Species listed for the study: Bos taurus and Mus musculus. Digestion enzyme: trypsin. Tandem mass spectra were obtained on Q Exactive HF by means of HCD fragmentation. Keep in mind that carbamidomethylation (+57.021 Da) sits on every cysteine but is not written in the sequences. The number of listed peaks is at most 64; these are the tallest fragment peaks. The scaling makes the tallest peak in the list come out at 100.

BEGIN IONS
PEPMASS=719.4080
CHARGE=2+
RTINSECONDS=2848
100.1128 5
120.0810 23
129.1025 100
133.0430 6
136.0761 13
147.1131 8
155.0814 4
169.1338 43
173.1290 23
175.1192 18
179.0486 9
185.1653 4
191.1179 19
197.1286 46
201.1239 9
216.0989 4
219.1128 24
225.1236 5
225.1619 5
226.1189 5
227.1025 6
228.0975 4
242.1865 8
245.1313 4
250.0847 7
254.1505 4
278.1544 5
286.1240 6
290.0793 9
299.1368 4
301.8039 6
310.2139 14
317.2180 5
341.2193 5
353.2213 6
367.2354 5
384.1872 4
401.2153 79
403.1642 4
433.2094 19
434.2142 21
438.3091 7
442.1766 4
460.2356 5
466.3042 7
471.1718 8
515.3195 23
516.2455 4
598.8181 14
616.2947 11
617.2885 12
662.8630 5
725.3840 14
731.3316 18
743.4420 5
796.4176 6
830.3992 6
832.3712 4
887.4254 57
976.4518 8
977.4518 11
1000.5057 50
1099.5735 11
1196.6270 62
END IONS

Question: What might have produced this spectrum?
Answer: LKPVIGVNTDPER
Est. probability: 99%
Could also be: -

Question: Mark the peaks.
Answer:
175.1192: y1
401.2153: y3
516.2455: y4
617.2885: y5
731.3316: y6
830.3992: y7
887.4254: y8
1000.5057: y9
1099.5735: y10
1196.6270: y11
598.8181: y11^2
662.8630: y12^2
242.1865: b2
438.3091: b4
384.1872: y3-NH3
225.1619: b2-NH3
310.2139: PVI internal
367.2354: PVIG internal
466.3042: PVIGV internal

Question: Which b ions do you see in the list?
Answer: b2 and b4.

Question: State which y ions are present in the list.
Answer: y1, y3, y4, y5, y6, y7, y8, y9, y10, y11 and y12.

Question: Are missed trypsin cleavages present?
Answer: No.